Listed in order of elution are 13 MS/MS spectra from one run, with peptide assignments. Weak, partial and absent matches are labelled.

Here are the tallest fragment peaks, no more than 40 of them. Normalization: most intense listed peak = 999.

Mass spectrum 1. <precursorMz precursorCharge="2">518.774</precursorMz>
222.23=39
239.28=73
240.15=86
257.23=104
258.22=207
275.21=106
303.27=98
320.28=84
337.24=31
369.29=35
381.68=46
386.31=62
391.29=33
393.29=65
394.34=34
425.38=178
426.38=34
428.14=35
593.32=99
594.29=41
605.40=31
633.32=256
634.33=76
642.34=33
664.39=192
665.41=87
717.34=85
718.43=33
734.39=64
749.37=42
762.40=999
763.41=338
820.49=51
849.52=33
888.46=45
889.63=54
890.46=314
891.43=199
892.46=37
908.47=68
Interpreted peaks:
275.21	y2
717.34	y6
320.28	b2
391.29	b3
633.32	b5
762.40	b6
890.46	b7
257.23	y2-H2O
258.22	y2-NH3
386.31	y3-H2O
303.27	b2-NH3
605.40	a5
734.39	a6
634.33	b5 iso1
718.43	y6 iso1
763.41	b6 iso1
891.43	b7 iso1
Best hit: YRAELEQK
Match confidence: 80%
Not ruled out: none found
Precursor neutral mass: 1035.533 Da

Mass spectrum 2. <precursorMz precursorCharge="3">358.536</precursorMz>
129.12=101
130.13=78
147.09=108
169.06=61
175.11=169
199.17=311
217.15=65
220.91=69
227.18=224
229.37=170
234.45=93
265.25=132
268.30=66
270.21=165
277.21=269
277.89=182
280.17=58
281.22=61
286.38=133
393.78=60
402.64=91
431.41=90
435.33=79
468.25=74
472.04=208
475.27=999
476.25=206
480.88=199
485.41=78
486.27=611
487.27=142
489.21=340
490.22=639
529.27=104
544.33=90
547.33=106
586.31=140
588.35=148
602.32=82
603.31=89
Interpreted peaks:
147.09	y1
475.27	y4
588.35	y5
402.64	y7++
480.88	y8++
270.21	b2
486.27	b4
129.12	y1-H2O
393.78	y7-H2O++
468.25	b4-H2O
476.25	y4 iso1
487.27	b4 iso1
Best hit: LRSEIDNVK
Match confidence: 85%
Not ruled out: none found
Molecular formula: C45H80N14O16
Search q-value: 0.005
Precursor neutral mass: 1072.586 Da

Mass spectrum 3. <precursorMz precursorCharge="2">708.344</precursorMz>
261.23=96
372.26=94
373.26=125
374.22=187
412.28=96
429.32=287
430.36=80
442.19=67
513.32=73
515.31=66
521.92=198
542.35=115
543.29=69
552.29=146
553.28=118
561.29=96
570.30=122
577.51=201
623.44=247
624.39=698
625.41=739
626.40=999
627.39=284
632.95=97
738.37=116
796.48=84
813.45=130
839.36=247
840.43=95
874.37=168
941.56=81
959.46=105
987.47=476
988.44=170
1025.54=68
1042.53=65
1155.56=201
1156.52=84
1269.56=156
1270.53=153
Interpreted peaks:
261.23	y2
429.32	y4
542.35	y5
813.45	y7
941.56	y8
1042.53	y9
521.92	y9++
374.22	b3
874.37	b7
987.47	b8
1155.56	b10
1269.56	b11
412.28	y4-NH3
796.48	y7-NH3
1025.54	y9-NH3
577.51	y10-H2O++
626.40	b11-H2O++
959.46	a8
430.36	y4 iso1
988.44	b8 iso1
1156.52	b10 iso1
1270.53	b11 iso1
Best hit: DEETQDRLPANK
Match confidence: 95%
Not ruled out: none found
Molecular formula: C57H94N18O24
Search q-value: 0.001
Precursor neutral mass: 1414.673 Da

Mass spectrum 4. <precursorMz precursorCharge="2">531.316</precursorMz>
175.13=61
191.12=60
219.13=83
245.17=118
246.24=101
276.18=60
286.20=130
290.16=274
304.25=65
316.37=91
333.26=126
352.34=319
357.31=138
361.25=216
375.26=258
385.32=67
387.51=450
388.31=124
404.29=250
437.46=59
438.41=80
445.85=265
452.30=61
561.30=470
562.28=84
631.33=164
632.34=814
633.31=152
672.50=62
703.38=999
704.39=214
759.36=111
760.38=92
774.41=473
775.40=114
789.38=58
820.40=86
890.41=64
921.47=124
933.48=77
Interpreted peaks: nothing assigned
Best hit: no confident match
Precursor neutral mass: 1060.617 Da

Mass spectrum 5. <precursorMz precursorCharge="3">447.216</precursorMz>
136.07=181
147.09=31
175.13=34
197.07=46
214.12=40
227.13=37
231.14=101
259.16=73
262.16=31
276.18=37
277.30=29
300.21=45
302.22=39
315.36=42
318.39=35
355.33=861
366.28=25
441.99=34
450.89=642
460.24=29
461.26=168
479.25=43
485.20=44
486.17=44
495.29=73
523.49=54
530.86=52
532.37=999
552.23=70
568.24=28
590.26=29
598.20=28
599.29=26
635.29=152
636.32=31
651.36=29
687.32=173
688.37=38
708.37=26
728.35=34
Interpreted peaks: nothing assigned
Best hit: no reliable match
Precursor neutral mass: 1338.626 Da

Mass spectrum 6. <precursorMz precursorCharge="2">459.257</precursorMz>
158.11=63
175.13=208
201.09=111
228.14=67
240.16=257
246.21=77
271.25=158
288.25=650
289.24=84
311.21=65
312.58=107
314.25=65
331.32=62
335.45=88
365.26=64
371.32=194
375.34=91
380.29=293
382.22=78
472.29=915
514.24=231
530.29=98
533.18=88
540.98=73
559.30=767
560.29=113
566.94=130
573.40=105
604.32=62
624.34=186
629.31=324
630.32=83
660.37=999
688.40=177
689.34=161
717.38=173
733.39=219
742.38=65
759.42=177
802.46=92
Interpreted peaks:
175.13	y1
288.25	y2
375.34	y3
472.29	y4
559.30	y5
660.37	y6
759.42	y7
380.29	y7++
630.32	b7
158.11	y1-NH3
742.38	y7-NH3
240.16	b3-H2O
271.25	y2-NH3 or y5-H2O++
560.29	y5 iso1
Best hit: GTVTSPSLR
Match confidence: 99%
Not ruled out: none found
Molecular formula: C38H68N12O14
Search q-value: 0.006
Precursor neutral mass: 916.499 Da

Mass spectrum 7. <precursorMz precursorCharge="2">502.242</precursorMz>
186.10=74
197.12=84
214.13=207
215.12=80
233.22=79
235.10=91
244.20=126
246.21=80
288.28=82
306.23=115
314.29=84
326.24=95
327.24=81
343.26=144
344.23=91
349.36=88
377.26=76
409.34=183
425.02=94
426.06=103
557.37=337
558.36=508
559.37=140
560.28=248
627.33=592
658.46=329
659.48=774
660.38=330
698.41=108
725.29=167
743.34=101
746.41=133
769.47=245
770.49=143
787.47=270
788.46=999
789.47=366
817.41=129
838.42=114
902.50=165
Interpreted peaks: nothing assigned
Best hit: no reliable match
Precursor neutral mass: 1002.469 Da

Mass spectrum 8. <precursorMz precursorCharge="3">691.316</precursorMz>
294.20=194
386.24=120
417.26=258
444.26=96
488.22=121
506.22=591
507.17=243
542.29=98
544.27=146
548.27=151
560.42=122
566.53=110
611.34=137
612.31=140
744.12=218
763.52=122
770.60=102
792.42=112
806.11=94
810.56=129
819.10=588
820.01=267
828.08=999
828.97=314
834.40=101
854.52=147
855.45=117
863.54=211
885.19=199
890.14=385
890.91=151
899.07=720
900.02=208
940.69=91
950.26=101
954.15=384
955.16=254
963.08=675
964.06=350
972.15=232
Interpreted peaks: nothing assigned
Best hit: unassigned
Precursor neutral mass: 2070.926 Da

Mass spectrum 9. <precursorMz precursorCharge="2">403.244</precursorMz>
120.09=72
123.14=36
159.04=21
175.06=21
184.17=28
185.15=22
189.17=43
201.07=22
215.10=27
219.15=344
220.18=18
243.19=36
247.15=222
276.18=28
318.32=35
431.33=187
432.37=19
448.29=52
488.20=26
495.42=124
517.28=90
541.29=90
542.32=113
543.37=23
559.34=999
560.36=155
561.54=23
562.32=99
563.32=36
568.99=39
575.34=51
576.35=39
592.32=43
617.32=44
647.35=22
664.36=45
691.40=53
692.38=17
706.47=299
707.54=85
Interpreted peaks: nothing assigned
Best hit: not identified
Precursor neutral mass: 804.473 Da

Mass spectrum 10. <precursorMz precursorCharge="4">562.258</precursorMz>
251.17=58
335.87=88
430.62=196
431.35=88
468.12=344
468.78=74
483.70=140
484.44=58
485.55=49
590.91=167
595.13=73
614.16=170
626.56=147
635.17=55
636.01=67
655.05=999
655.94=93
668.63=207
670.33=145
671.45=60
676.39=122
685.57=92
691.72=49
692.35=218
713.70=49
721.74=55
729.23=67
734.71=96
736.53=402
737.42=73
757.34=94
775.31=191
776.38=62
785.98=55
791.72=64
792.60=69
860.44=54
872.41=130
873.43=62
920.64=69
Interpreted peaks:
483.70	y8++
590.91	y10++
626.56	y11++
655.05	y12++
736.53	y13++
785.98	y14++
595.13	y16+++
614.16	y17+++
668.63	y18+++
692.35	y19+++
775.31	b8
757.34	b8-H2O
676.39	b7 or b14++
776.38	b8 iso1
Best hit: ATAYGPDVYGAVDAC[Carbamidomethyl]AEKMEK
Match confidence: 99%
Not ruled out: none found
Molecular formula: C96H148N24O34S2
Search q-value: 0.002
Precursor neutral mass: 2245.003 Da

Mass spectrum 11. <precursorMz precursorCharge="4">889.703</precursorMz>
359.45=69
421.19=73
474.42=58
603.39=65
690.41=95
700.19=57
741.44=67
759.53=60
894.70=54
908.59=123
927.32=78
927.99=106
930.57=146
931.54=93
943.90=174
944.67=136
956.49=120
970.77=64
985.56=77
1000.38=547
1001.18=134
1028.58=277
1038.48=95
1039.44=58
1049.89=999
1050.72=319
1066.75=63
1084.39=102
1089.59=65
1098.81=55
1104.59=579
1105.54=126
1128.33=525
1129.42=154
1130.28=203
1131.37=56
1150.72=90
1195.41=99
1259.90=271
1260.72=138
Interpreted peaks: nothing assigned
Best hit: unassigned
Precursor neutral mass: 3554.783 Da

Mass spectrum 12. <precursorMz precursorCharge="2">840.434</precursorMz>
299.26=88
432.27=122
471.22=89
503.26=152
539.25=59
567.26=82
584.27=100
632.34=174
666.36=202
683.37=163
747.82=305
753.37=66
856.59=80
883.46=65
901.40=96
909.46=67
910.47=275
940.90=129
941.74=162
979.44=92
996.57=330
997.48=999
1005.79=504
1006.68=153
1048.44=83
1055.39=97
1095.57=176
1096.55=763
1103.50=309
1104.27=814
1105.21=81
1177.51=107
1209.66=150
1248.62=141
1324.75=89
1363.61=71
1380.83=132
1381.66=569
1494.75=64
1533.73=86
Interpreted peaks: nothing assigned
Best hit: unidentified
Precursor neutral mass: 1678.853 Da

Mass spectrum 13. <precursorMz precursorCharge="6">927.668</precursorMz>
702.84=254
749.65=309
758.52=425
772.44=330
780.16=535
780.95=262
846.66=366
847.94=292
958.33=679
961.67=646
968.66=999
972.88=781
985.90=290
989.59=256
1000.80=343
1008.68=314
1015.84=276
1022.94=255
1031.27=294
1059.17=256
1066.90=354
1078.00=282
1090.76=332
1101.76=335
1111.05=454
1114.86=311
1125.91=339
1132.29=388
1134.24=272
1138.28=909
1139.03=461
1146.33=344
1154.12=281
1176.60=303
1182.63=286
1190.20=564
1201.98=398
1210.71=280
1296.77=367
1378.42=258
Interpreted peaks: nothing assigned
Best hit: unknown
Precursor neutral mass: 5559.964 Da

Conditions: Recorded for this sample: organism: Bdellovibrio bacteriovorus; material: cells; extract: sucrose gradient top fraction (soluble cytosolic proteins); method: LTQ Orbitrap Velos, CID, 120 min stepped gradient. Digestion enzyme: trypsin. The method of fragmentation was CID. Low-resolution MS/MS; allow 0.5 m/z on fragment masses.